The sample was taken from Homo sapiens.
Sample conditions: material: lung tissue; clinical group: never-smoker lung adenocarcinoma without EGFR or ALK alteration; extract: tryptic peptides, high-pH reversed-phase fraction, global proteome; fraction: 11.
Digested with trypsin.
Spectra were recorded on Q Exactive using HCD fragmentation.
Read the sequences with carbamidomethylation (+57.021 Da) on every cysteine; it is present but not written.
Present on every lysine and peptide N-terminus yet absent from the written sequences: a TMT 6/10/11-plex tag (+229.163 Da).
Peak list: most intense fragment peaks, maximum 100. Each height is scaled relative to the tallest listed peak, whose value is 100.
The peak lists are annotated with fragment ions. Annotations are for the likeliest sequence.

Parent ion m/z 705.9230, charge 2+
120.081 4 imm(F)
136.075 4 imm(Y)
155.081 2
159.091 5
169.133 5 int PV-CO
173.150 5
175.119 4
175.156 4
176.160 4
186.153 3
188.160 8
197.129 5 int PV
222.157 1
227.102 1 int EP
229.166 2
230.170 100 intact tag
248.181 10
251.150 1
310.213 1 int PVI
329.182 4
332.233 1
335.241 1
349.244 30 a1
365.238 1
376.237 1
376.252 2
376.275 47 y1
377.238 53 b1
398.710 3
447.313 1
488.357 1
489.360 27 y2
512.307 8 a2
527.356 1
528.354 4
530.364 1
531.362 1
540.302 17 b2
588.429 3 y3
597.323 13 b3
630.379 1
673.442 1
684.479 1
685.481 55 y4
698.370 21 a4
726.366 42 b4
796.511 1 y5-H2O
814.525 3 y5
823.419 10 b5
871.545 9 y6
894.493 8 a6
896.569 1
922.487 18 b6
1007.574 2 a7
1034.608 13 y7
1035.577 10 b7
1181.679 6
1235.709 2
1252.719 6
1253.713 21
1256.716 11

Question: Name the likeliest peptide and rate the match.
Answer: FYGEPVIK (prob. 0.99)

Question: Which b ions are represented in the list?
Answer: b1, b2, b3, b4, b5, b6 and b7.

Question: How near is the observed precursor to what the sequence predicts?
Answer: Calc. m/z 705.9235, error -0.7 ppm.